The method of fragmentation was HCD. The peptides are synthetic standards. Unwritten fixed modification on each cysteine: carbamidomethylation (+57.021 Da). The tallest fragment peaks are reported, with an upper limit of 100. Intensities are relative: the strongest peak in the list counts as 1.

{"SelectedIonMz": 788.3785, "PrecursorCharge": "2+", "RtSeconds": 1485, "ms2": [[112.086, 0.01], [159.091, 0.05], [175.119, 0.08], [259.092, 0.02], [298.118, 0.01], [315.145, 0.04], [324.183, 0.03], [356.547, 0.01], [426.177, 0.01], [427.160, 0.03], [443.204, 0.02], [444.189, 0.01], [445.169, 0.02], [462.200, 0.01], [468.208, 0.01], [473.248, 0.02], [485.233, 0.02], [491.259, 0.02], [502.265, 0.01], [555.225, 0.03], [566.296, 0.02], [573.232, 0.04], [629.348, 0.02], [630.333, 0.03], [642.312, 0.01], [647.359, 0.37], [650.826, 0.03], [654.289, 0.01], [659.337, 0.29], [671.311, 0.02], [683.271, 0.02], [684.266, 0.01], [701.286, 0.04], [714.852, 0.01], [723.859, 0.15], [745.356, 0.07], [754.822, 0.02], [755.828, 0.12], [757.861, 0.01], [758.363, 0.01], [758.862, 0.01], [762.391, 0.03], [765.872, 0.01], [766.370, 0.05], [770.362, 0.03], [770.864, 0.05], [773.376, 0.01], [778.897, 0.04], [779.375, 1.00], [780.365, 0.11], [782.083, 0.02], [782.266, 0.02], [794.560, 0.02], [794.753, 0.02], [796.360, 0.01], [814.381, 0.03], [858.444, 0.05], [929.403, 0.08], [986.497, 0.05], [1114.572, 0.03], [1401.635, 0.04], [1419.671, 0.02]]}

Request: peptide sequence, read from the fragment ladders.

A neutral mass of 1574.742 Da follows from the precursor at m/z 788.3785 with charge 2+.

y ions, from the C-terminus, starting at water plus a proton (19.018):
y1 175.119: +156.101 = R
y 647.359: +472.240 = residues not identified by this step
y 762.391: +115.032 = D
MH+ - last y ion: 813.36 = residues not identified by this step

The b-ion series, read from the N-terminus, with a start of 1.007 (one proton):
b2 259.092: +258.085 = a mass that would fit E + E
b3 445.169: +186.077 = W
b4 573.232: +128.063 = Q
b5 701.286: +128.054 = Q
b6 814.381: +113.095 = L/I
b7 929.403: +115.022 = D
b 1401.635: +472.232 = residues not identified by this step
Beyond the last b ion, up to the whole peptide (MH+, less water): 156.10 = R

Putting the steps together: (258.085 Da)WQQLD(472.232 Da)R. This is not a full sequence. L is written for L/I.

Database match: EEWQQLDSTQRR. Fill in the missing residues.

The gap of 258.085 is EE, calculated 258.085.
The gap of 472.232 is STQR, calculated 472.239.
Peptide mass: 1574.744 Da (calculated).

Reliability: very strong, 99%
Annotation: 779.375 -> precursor-H2O^2+; 647.359 -> y5; 659.337 -> y10^2+; 723.859 -> y11^2+; 175.119 -> y1; 929.403 -> b7; 745.356 -> y6-NH3; 858.444 -> y7-NH3; 986.497 -> y8-NH3; 159.091 -> W immonium; 315.145 -> WQ internal; 1401.635 -> b11; 701.286 -> b5; 573.232 -> b4; 650.826 -> y10-NH3^2+; 630.333 -> y5-NH3; 814.381 -> b6; 427.160 -> b3-H2O; 1114.572 -> y9-NH3; 555.225 -> b4-H2O; 762.391 -> y6; 683.271 -> b5-H2O; 259.092 -> b2; 566.296 -> y9^2+; 473.248 -> STQR internal; 445.169 -> b3; 443.204 -> WQQ internal; 485.233 -> QQLD internal; 629.348 -> y5-H2O; 444.189 -> EWQ internal; 796.360 -> b6-H2O; 684.266 -> b5-NH3; 714.852 -> y11-H2O^2+; 112.086 -> R-NH3 immonium; 502.265 -> y8^2+; 426.177 -> EWQ-H2O internal